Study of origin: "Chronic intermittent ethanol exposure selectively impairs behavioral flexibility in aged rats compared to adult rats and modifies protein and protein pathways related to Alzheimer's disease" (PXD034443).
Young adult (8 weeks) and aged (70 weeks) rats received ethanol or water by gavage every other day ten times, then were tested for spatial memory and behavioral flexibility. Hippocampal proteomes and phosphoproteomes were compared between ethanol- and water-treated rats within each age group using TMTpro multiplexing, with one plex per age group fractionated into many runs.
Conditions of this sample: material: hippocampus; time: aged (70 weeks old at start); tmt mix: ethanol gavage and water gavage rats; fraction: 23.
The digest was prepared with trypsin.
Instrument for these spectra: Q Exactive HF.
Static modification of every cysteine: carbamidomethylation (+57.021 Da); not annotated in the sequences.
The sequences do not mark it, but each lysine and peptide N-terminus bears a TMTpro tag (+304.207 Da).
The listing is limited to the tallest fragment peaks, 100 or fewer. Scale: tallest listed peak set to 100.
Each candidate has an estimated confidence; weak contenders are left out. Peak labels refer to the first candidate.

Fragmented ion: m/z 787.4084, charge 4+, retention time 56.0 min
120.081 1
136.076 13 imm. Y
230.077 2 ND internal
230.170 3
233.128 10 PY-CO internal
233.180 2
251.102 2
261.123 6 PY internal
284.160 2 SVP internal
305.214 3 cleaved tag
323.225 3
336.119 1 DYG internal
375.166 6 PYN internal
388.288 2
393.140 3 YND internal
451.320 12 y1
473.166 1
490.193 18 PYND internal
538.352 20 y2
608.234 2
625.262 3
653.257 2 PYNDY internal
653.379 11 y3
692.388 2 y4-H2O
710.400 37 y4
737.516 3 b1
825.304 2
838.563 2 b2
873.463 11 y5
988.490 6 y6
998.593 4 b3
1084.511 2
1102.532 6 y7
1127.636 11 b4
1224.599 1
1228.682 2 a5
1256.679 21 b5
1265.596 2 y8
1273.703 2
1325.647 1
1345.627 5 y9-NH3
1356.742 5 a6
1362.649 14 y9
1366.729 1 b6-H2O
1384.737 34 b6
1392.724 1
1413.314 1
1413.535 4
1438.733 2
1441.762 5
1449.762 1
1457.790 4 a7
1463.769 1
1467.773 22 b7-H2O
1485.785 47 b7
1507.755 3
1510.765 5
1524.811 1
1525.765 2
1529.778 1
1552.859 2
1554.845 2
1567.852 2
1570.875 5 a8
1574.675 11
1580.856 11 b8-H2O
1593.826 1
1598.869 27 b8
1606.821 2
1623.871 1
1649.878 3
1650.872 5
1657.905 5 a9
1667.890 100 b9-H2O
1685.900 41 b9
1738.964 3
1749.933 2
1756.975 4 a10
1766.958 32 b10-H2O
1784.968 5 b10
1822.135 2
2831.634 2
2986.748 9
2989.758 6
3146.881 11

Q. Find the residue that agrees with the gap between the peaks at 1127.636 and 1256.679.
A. The separation is 129.043, consistent with glutamate (E) at residue mass 129.043.

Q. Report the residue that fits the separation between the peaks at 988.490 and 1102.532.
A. The observed gap, 114.042, agrees with the residue mass of asparagine (N), 114.043.

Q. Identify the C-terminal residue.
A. Lysine, K.

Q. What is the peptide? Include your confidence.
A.
1. KTCEEQTLSVPYNDYGDSK - near certain

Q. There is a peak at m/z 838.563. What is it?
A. The ion b2 gives the peak at m/z 838.563; it corresponds to the first 2 residues (KT), charge 1+.

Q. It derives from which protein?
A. RCG46046 (Astn1, A6ID38), residues 1282 to 1300.

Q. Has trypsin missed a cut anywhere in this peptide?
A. Missed cleavage count: 1; located after K1.

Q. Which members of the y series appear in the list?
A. y1, y2, y3, y4, y5, y6, y7, y8 and y9.